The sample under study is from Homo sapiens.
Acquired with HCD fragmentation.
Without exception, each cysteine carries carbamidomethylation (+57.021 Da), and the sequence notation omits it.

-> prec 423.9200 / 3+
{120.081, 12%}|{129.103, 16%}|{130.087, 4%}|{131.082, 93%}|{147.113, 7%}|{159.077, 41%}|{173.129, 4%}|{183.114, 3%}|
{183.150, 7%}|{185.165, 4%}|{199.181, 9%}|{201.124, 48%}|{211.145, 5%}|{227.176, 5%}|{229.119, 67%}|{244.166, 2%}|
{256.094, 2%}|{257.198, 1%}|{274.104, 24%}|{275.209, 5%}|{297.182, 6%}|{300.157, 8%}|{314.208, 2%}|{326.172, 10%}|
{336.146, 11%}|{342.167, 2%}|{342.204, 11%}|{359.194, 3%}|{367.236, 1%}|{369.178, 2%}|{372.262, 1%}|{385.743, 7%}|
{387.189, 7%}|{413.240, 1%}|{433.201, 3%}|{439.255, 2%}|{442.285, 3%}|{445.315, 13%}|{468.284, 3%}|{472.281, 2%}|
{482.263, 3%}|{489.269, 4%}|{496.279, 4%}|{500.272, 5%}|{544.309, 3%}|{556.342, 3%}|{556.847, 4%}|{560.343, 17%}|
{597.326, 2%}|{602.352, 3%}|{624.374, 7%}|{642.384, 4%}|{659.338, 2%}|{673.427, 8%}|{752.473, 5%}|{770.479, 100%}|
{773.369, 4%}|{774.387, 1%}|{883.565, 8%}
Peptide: SADLLPLDGLKK
Assignment confidence: near certain
Molecular formula: C57H100N14O18
Precursor mass error: +3.3 ppm
Share of listed intensity explained: 89%
Cleavages seen: 9 of 11
Source protein: Nuclear receptor-interacting protein 3 (NRIP3, Q9NQ35)
Species: Homo sapiens
Order not shown by the fragments: S1-A2, G9-L10
Ions assigned:
m/z 147.11: y1
m/z 275.21: y2
m/z 445.32: y4
m/z 560.34: y5
m/z 673.43: y6
m/z 770.48: y7
m/z 385.74: y7++
m/z 883.57: y8
m/z 442.29: y8++
m/z 556.34: y10++
m/z 159.08: b2
m/z 274.10: b3
m/z 387.19: b4
m/z 500.27: b5
m/z 597.33: b6
m/z 129.10: y1-H2O
m/z 130.09: y1-NH3
m/z 257.20: y2-H2O
m/z 752.47: y7-H2O
m/z 256.09: b3-H2O
m/z 369.18: b4-H2O
m/z 482.26: b5-H2O
m/z 131.08: a2
m/z 359.19: a4
m/z 472.28: a5
m/z 183.15: LP-CO internal
m/z 199.18: LL-CO internal
m/z 201.12: DL-CO internal
m/z 211.15: LP internal
m/z 227.18: LL internal
m/z 229.12: DL internal
m/z 300.16: ADL internal
m/z 326.17: PLD internal
m/z 342.20: DLL internal
m/z 413.24: ADLL internal
m/z 439.26: DLLP internal
m/z 496.28: PLDGL internal
m/z 624.37: PLDGLK internal
m/z 556.85: y10++ M+1